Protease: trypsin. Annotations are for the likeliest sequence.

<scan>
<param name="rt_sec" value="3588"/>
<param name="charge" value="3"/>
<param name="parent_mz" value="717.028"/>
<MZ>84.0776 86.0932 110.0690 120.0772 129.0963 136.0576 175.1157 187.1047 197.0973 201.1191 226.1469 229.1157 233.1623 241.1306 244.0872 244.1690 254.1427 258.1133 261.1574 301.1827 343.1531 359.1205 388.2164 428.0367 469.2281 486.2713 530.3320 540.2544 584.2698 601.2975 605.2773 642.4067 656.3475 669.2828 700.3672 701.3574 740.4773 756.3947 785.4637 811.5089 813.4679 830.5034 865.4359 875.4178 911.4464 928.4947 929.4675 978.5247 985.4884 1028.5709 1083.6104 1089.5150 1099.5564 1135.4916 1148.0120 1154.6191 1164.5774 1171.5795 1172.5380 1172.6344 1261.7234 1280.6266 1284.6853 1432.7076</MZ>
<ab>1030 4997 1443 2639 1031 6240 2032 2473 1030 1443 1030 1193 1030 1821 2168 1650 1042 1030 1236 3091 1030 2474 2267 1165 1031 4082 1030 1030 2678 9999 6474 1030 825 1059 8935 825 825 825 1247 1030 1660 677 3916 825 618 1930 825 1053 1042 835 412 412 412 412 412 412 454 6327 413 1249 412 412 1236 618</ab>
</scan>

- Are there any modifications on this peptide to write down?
  Yes, list carbamidomethylation on C16.

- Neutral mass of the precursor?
  Neutral mass = 3 × (m/z − 1.00728) = 2148.062 Da.

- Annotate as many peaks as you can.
  244.17 is y2; 301.18 is y3; 388.22 is y4; 605.28 is y6; 865.44 is y8; 978.52 is y9; 1164.58 is y11; 486.27 is b4; 601.30 is b5; 700.37 is b6; 813.47 is b7; 928.49 is b8; 985.49 is b9; 1171.58 is b11; 1284.69 is b12; 701.36 is y7-NH3; 1432.71 is y14-NH3; 241.13 is b2-NH3; 469.23 is b4-NH3; 584.27 is b5-NH3; 911.45 is b8-NH3; 785.46 is a7; 261.16 is int IF; 359.12 is int DGAD

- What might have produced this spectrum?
  RTLDDVIDGADIFLGC(+57.02)SGPK (99%)

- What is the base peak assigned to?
  Peak m/z 601.2975 -> b5: the first 5 residues (RTLDD), charge 1+.

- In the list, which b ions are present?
  b4, b5, b6, b7, b8, b9, b11 and b12.

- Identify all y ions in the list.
  y2, y3, y4, y6, y8, y9 and y11.